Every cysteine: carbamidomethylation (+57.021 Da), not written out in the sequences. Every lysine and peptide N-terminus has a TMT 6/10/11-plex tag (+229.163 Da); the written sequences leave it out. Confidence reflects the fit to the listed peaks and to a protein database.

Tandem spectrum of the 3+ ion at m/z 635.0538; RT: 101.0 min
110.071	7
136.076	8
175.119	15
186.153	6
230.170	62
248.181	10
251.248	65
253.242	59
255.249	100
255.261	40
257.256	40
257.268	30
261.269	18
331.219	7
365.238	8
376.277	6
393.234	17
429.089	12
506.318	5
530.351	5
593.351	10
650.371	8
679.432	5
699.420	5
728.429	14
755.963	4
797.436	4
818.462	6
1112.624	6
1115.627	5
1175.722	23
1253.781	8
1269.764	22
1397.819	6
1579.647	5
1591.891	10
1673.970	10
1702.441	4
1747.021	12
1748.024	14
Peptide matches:
1. YISGPAKPLTLER (99%)
Elemental formula: C82[13C]8H149N19[15N]2O23
Calculated mass: 1902.1344 Da
Backbone bonds with an ion: 7 of 12
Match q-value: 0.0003
Source protein: Cleavage and polyadenylation specificity factor subunit 5 (A0A3Q2CQQ8)
Location: 25-37
Species: Cyprinodon variegatus
Annotation: 136.076: immonium Y; 175.119: y1; 230.170: cleaved tag; 365.238: a1; 393.234: b1; 506.318: b2; 593.351: b3; 650.371: b4; 699.420: y11++; 728.429: y6; 755.963: y12++; 818.462: b6; 1175.722: b7; 1253.781: y9

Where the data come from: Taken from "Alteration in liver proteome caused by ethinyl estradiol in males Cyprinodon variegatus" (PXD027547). The sample material stems from Cyprinodon variegatus. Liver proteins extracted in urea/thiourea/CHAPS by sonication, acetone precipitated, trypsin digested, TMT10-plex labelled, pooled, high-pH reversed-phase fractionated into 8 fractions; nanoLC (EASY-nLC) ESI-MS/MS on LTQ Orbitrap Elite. Conditions of this sample: run type: fraction series; material: liver; sex: male; TMT mix: 5 ethinyl estradiol 100 ng/L pools and 5 solvent control (DMSO) pools; time: 7 days exposure. The enzyme used for digestion was trypsin. Spectra from LTQ Orbitrap Elite.